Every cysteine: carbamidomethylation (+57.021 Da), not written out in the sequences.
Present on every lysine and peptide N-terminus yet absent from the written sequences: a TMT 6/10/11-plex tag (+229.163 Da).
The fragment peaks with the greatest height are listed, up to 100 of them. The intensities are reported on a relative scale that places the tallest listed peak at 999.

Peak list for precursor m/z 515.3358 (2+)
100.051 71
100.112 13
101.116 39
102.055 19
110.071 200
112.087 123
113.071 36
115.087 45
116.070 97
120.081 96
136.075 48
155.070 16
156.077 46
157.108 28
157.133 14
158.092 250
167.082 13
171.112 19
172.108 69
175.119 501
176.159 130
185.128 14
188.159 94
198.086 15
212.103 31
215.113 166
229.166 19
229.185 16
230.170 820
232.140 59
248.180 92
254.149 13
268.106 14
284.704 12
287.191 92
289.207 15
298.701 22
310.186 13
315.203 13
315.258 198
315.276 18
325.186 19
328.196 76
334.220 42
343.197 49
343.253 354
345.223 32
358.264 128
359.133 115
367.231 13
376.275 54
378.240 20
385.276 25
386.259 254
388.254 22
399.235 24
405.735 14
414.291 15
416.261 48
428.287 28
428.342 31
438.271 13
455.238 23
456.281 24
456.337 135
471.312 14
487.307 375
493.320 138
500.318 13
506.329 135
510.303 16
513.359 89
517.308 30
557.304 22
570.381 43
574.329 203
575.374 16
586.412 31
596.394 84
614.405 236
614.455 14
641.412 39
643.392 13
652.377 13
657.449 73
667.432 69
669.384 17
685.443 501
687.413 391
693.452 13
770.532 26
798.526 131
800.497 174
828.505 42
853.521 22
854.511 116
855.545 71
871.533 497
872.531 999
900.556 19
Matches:
1) LLGTALGR (confidence 0.99)
Modified residues: only the fixed ones
Elemental formula: C43[13C]4H85N12[15N]O12
Theoretical neutral mass: 1028.6545 Da
Explained intensity: 51%
Bond coverage: 7 of 7
Fragment annotation: 175.119 [y1] | 232.140 [y2] | 345.223 [y3] | 416.261 [y4] | 517.308 [y5] | 574.329 [y6] | 687.413 [y7] | 343.253 [b1] | 456.337 [b2] | 513.359 [b3] | 614.405 [b4] | 685.443 [b5] | 798.526 [b6] | 855.545 [b7] | 157.108 [y1-18] | 158.092 [y1-17] | 215.113 [y2-17] | 328.196 [y3-17] | 399.235 [y4-17] | 557.304 [y6-17] | 596.394 [b4-18] | 667.432 [b5-18] | 315.258 [a1] | 428.342 [a2] | 586.412 [a4] | 657.449 [a5] | 770.532 [a6] | 506.329 [precursor-18^2] | 343.197 [internal LGTA] | 112.087 [imm R-17] | 230.170 [whole tag]

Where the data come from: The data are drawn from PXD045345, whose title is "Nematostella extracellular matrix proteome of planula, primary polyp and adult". The sample analysed here came from Nematostella vectensis. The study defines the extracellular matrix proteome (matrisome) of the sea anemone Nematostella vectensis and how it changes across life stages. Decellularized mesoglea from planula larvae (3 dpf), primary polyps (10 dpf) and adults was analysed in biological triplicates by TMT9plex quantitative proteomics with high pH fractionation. Recorded for this sample: material: decellularized mesoglea (extracellular matrix). The proteins underwent trypsin digestion. The experiment used Q Exactive as its mass spectrometer.